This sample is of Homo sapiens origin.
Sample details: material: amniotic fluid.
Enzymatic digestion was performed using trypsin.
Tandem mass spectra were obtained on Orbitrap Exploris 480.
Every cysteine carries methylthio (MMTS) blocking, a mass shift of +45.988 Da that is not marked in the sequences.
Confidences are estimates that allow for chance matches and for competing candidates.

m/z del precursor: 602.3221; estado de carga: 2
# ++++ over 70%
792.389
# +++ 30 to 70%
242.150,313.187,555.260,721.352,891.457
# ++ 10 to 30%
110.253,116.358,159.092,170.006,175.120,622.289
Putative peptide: GALAVAVAQVCR, firm
Error: +2.7 ppm | Cleavages seen: 6 of 11 | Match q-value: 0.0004 | Neutral mass: 1202.630 Da
Annotation: 175.120 -> y1, 242.150 -> b3, 313.187 -> b4, 622.289 -> y5, 721.352 -> y6, 792.389 -> y7, 891.457 -> y8